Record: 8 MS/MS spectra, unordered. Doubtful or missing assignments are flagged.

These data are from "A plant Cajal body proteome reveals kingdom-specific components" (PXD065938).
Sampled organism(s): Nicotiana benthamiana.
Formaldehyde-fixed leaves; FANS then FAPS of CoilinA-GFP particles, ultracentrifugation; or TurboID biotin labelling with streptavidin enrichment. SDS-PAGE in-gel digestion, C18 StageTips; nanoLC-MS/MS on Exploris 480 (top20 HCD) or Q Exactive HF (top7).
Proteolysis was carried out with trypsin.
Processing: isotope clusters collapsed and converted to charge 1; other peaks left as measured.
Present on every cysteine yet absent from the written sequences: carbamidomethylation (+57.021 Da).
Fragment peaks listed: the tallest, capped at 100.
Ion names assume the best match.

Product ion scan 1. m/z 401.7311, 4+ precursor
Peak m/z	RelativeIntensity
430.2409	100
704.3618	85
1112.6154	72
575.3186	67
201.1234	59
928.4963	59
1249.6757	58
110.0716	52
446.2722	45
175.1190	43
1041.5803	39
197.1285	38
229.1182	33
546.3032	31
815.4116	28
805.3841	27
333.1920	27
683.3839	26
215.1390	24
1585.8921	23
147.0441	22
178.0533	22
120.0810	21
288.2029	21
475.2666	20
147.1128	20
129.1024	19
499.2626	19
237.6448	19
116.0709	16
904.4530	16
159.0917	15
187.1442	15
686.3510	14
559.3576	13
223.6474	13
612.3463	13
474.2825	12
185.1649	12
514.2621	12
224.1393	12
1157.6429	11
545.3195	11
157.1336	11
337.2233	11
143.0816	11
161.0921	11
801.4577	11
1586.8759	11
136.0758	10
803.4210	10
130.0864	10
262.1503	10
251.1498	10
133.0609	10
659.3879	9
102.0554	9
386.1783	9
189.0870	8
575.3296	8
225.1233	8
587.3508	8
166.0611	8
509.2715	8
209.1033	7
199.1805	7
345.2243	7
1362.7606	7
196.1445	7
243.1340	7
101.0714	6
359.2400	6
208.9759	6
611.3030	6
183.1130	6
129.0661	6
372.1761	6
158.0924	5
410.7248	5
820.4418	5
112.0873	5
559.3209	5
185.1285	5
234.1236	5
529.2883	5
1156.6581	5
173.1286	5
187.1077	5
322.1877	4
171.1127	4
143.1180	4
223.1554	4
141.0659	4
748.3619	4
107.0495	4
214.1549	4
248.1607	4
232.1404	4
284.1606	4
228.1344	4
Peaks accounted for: {"y1": 175.1190, "y2": 262.1503, "y3": 333.1920, "y4": 430.2409, "y7": 815.4116, "y8": 928.4963, "y9": 1041.5803, "y10": 1112.6154, "y11": 1249.6757, "y12": 1362.7606, "y1-17": 158.0924, "b2-18": 224.1393, "b2-17": 225.1233, "b3-18": 337.2233, "b4-18": 474.2825, "b4-17": 475.2666, "b4-18^2+": 237.6448, "b5-18": 545.3195, "b5-17": 546.3032, "b6-17": 659.3879, "b10-18": 1156.6581, "b10-17": 1157.6429, "a1": 101.0714, "a2": 214.1549, "internal-IHA": 322.1877, "internal-NRD": 386.1783, "internal-LNRD": 499.2626, "Imm-H": 110.0716, "Imm-R-17": 112.0873}
Peptide: QLIHALLNRDPASR
Match probability: 99%
Error: -0.1 ppm; Residues whose order the peaks leave open: Q1-L2, N8-D10

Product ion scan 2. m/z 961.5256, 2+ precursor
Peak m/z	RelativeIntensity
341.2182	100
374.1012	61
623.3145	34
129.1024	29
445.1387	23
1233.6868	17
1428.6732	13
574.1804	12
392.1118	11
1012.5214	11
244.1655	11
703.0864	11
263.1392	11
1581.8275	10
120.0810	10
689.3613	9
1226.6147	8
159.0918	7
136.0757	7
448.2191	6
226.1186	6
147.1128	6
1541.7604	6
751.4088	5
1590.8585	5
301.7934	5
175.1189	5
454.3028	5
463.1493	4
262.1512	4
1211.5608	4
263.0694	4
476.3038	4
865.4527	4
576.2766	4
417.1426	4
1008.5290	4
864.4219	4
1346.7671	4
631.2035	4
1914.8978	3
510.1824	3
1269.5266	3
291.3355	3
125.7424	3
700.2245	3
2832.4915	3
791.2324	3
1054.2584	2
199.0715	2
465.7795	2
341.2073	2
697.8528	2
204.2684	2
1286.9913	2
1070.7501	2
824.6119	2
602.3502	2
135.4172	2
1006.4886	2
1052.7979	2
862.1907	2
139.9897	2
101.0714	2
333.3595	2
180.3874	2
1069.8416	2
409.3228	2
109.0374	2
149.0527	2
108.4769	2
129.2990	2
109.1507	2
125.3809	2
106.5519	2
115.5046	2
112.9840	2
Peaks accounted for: {"y1": 147.1128, "y2": 244.1655, "y3": 341.2182, "y4": 454.3028, "y10": 1233.6868, "y11": 1346.7671, "b4": 448.2191, "b5": 576.2766, "b6": 689.3613, "b13": 1581.8275, "y1-18": 129.1024, "Imm-Q": 101.0714, "Imm-F": 120.0810, "Imm-Y": 136.0757}
Peptide: GFKDQIYDIFQLLPPK
Match probability: 90%
Error: +0.9 ppm; Residues whose order the peaks leave open: G1-D4, Y7-L12

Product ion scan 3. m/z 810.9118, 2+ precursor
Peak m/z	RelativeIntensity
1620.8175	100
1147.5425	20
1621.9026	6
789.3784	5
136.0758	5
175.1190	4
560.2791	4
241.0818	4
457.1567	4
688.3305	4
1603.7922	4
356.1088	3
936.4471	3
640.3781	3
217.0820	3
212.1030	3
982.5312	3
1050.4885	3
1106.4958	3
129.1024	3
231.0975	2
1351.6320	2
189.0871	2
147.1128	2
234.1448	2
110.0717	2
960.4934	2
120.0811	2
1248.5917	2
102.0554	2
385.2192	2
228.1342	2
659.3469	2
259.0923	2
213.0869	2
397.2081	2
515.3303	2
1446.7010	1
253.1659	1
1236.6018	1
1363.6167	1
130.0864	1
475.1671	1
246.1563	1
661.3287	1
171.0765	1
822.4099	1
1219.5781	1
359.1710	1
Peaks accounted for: {"y1": 175.1190, "y4": 515.3303, "y8": 960.4934, "y10": 1236.6018, "y11": 1351.6320, "b3": 385.2192, "b5": 661.3287, "b9": 1106.4958, "b10": 1219.5781, "b12": 1446.7010, "b2-17": 253.1659, "precursor": 1620.8175, "Imm-E": 102.0554, "Imm-F": 120.0811}
Peptide: LRDFECGVELINR
Match probability: 90%
Error: +0.0 ppm; Residues whose order the peaks leave open: L1-R2, F4-E5, C6-E9, I11-N12

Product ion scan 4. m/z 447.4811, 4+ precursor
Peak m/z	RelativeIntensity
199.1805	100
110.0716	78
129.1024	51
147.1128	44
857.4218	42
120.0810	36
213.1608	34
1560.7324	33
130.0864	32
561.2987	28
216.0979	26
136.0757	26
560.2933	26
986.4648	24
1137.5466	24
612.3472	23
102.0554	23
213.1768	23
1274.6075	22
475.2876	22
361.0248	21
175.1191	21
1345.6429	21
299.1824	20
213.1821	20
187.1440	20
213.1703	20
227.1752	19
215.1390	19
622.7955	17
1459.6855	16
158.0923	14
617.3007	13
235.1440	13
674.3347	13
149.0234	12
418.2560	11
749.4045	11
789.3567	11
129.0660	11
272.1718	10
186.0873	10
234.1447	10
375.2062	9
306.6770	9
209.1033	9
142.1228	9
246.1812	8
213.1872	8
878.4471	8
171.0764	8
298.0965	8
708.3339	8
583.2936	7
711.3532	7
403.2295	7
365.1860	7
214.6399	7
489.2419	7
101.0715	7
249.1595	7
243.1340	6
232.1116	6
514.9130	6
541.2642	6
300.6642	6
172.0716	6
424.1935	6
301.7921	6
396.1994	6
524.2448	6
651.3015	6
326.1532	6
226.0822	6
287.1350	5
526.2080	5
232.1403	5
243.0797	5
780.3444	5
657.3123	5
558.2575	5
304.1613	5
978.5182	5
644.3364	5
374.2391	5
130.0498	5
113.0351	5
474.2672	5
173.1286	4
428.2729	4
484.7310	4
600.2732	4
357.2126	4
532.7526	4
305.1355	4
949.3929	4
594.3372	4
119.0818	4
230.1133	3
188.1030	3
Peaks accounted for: {"y1": 147.1128, "y2": 246.1812, "y3": 374.2391, "y4": 475.2876, "y5": 612.3472, "y5^2+": 306.6770, "y6": 749.4045, "y6^2+": 375.2062, "y7": 878.4471, "y9": 1137.5466, "y10": 1274.6075, "y11": 1345.6429, "y12": 1459.6855, "y13": 1560.7324, "b2": 227.1752, "y1-18": 129.1024, "y1-17": 130.0864, "y3-17": 357.2126, "y5-18": 594.3372, "a2": 199.1805, "internal-TNA": 287.1350, "internal-TNAH": 424.1935, "internal-HCVE": 526.2080, "Imm-Q": 101.0715, "Imm-E": 102.0554, "Imm-H": 110.0716}
Peptide: LLTNAHCVEHHTQVK
Match probability: 99%
Error: +0.5 ppm; Residues whose order the peaks leave open: C7-V8

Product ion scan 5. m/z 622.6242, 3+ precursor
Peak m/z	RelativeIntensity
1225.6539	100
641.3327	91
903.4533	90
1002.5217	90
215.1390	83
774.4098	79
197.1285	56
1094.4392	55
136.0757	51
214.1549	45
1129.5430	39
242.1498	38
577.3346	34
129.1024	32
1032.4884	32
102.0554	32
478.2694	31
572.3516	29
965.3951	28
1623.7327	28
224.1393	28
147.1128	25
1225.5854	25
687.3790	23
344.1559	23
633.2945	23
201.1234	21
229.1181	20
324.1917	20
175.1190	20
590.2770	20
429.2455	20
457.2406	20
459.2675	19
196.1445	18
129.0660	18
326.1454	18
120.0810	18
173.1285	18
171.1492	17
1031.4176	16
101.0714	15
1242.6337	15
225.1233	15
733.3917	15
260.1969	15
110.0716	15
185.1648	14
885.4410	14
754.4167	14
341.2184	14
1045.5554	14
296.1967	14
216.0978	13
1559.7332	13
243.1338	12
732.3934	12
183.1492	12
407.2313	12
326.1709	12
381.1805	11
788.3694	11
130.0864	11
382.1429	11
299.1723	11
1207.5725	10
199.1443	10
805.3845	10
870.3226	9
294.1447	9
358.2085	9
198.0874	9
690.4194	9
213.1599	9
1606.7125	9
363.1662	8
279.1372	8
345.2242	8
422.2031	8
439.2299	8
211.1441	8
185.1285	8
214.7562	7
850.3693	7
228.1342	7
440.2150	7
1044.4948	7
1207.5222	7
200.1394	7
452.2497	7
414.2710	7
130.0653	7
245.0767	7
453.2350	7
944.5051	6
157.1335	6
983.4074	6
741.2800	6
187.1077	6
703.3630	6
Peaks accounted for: {"y1": 147.1128, "y2": 260.1969, "y3": 407.2313, "y4": 478.2694, "y5": 641.3327, "y6": 754.4167, "y14": 1623.7327, "b2": 243.1338, "b9": 983.4074, "y1-18": 129.1024, "y1-17": 130.0864, "y4-64": 414.2710, "y5-64": 577.3346, "y6-64": 690.4194, "y14-64": 1559.7332, "y14-17": 1606.7125, "b2-18": 225.1233, "b3-18": 326.1709, "b8-18": 850.3693, "b9-18": 965.3951, "b10-18": 1094.4392, "b11-18": 1207.5222, "a1": 102.0554, "a2": 215.1390, "internal-YAM(+15.99)": 382.1429, "Imm-H": 110.0716, "Imm-Y": 136.0757}
Peptide: EITGNHSEDEIYAM(+15.99)LK
Match probability: 99%
Error: -0.3 ppm; Residues whose order the peaks leave open: E1-I2, T3-D9

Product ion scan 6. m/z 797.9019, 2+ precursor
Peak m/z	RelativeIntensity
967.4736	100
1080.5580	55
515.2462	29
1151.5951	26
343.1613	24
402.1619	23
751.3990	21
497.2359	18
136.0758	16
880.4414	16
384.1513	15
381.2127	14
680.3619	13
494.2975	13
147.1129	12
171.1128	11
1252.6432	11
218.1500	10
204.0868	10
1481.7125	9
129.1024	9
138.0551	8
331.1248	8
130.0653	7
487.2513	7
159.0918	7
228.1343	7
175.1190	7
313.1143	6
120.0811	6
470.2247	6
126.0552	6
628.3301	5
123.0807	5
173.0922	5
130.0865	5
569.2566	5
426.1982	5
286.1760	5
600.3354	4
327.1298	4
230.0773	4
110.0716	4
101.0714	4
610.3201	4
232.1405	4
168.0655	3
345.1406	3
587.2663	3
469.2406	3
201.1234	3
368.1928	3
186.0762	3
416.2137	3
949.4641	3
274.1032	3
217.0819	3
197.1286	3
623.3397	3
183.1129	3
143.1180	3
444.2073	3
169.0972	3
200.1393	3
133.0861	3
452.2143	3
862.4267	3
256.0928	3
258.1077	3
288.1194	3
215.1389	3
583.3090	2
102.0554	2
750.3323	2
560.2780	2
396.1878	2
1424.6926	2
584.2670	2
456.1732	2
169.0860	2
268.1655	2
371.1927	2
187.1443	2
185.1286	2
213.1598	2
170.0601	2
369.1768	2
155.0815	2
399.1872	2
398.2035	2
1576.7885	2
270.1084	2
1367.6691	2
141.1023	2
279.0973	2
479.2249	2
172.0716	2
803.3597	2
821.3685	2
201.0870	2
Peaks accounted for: {"y1": 147.1129, "y2": 218.1500, "y3": 381.2127, "y4": 494.2975, "y5": 623.3397, "y6": 680.3619, "y7": 751.3990, "y8": 880.4414, "y9": 967.4736, "y10": 1080.5580, "y11": 1151.5951, "y12": 1252.6432, "y13": 1367.6691, "y14": 1424.6926, "y15": 1481.7125, "b2": 171.1128, "b3": 228.1343, "b4": 343.1613, "b5": 444.2073, "b6": 515.2462, "b7": 628.3301, "y1-18": 129.1024, "y1-17": 130.0865, "y2-17": 201.1234, "y8-18": 862.4267, "y9-18": 949.4641, "b5-18": 426.1982, "b6-18": 497.2359, "b7-18": 610.3201, "a2": 143.1180, "a3": 200.1393, "a5": 416.2137, "a6": 487.2513, "a7": 600.3354, "internal-TA-18": 155.0815, "internal-TA": 173.0922, "internal-AI": 185.1286, "internal-EA": 201.0870, "internal-DT": 217.0819, "internal-GGD": 230.0773, "internal-GDT-18": 256.0928, "internal-EAG": 258.1077, "internal-TAI-18": 268.1655, "internal-DTA-18": 270.1084, "internal-GDT": 274.1032, "internal-TAI": 286.1760, "internal-DTA": 288.1194, "internal-GGDT": 331.1248, "internal-GDTA": 345.1406, "internal-AGEL": 371.1927, "Imm-E": 102.0554, "Imm-Y": 136.0758}
Peptide: IGGDTAISEAGELYAK
Match probability: 99%
Error: +0.4 ppm; Residues whose order the peaks leave open: none

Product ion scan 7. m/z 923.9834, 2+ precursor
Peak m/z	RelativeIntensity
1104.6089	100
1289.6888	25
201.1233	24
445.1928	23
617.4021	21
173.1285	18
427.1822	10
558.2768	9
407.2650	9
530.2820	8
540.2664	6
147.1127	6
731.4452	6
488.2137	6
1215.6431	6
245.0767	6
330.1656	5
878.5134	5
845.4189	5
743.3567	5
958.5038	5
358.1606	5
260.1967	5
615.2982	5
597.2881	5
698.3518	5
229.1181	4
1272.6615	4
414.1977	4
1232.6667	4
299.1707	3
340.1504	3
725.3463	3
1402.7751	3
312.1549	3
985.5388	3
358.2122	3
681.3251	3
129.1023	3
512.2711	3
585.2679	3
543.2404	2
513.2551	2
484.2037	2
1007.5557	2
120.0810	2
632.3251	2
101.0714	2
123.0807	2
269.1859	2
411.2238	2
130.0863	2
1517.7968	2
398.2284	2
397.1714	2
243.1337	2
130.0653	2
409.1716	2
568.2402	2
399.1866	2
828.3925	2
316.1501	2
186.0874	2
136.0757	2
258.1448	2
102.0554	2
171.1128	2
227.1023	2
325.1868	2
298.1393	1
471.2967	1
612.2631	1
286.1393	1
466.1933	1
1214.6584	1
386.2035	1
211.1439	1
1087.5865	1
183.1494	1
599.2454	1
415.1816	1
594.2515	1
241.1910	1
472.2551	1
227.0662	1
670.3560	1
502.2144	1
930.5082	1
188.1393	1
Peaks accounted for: {"y1": 147.1127, "y2": 260.1967, "y3": 407.2650, "y5": 617.4021, "y6": 731.4452, "y7": 878.5134, "y8": 1007.5557, "y9": 1104.6089, "y10": 1232.6667, "y11": 1289.6888, "y12": 1402.7751, "y13": 1517.7968, "b2": 201.1233, "b3": 330.1656, "b4": 445.1928, "b5": 558.2768, "b6": 615.2982, "b7": 743.3567, "y1-18": 129.1023, "y1-17": 130.0863, "y9-17": 1087.5865, "y10-18": 1214.6584, "y10-17": 1215.6431, "y11-17": 1272.6615, "b3-18": 312.1549, "b4-18": 427.1822, "b5-18": 540.2664, "b6-18": 597.2881, "b7-18": 725.3463, "a2": 173.1285, "a5": 530.2820, "internal-LG": 171.1128, "internal-PI-28": 183.1494, "internal-GQ": 186.0874, "internal-PI": 211.1439, "internal-ED-18": 227.0662, "internal-PE": 227.1023, "internal-DL": 229.1181, "internal-LE": 243.1337, "internal-ED": 245.0767, "internal-DLG": 286.1393, "internal-LGQ": 299.1707, "internal-NPI": 325.1868, "internal-LED-18": 340.1504, "internal-LED": 358.1606, "internal-PIF": 358.2122, "internal-DLGQ": 414.1977, "internal-EDLG": 415.1816, "internal-PIFL": 471.2967, "internal-FNPI": 472.2551, "internal-PEFN": 488.2137, "internal-PEFNP": 585.2679, "internal-PEFNPI": 698.3518, "Imm-Q": 101.0714, "Imm-E": 102.0554, "Imm-F": 120.0810}
Peptide: SLEDLGQPEFNPIFLK
Match probability: 99%
Error: +0.5 ppm; Residues whose order the peaks leave open: S1-L2, P12-I13

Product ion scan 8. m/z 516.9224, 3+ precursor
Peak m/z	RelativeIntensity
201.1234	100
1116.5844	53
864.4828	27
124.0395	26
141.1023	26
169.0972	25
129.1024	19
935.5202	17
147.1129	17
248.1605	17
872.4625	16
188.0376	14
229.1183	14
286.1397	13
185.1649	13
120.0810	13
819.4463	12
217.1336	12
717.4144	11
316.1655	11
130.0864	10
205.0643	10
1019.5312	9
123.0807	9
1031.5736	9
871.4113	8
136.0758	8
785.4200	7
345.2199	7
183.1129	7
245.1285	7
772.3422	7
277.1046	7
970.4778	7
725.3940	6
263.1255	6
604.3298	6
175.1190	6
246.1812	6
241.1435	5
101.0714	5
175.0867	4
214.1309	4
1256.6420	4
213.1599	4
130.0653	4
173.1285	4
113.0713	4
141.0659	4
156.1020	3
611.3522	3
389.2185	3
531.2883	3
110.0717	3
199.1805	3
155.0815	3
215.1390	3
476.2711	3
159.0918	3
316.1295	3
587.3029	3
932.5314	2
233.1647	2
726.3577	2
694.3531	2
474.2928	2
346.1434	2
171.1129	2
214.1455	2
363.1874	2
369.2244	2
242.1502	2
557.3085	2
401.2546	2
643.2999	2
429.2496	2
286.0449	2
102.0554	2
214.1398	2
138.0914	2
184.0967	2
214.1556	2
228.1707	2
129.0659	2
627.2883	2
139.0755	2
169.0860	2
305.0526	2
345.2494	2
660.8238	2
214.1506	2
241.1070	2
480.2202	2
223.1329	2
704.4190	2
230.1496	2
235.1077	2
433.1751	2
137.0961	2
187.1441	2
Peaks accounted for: {"y1": 147.1129, "y2": 246.1812, "y3": 345.2494, "y3^2+": 173.1285, "y4": 474.2928, "y5": 611.3522, "y6": 725.3940, "y7": 872.4625, "y8": 1019.5312, "y9": 1116.5844, "y11^2+": 660.8238, "b2": 229.1183, "b3": 286.1397, "b4": 433.1751, "y1-18": 129.1024, "y1-17": 130.0864, "y2-18": 228.1707, "y11-64": 1256.6420, "a2": 201.1234, "internal-NHEV": 480.2202, "internal-PFFNH": 643.2999, "internal-PFFNHE": 772.3422, "Imm-E": 102.0554, "Imm-H": 110.0717, "Imm-F": 120.0810}
Peptide: DLGM(+15.99)PFFNHEVVK
Match probability: 50%
Other candidates: DIGM(+15.99)PFFNHEVVK [50%]